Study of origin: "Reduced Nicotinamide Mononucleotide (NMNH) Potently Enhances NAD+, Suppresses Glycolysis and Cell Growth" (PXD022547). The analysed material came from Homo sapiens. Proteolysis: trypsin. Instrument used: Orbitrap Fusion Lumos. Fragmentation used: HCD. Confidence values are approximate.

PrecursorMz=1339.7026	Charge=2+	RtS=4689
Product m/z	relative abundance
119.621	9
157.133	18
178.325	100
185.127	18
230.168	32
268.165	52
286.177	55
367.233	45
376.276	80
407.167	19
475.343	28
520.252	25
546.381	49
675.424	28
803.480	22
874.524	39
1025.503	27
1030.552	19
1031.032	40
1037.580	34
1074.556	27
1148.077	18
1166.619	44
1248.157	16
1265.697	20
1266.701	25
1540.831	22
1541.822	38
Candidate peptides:
  AITVFSPDGHLFQVEYAQEAVK[TMT6plex] - confident, 99%
PTMs: a TMT 6/10/11-plex tag on K22
Formula: C121[13C]4H189N28[15N]O36
Precursor error: -1.8 ppm
Explained intensity: 78%
Bond coverage: 14 of 21
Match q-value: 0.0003
Neutral mass: 2677.391 Da
Labelled peaks: 376.276 y1, 286.177 b3, 268.165 b3-18, 546.381 y3, 367.233 b4-18, 1166.619 y8, 874.524 y6, 1541.822 y11 13C, 1037.580 y7, 230.168 intact tag, 675.424 y4, 475.343 y2, 1025.503 b10, 520.252 int. PDGHL, 1266.701 y9 13C, 803.480 y5, 1540.831 y11, 1265.697 y9, 407.167 int. PDGH, 1030.552 y16(2+), 185.127 b2, 157.133 a2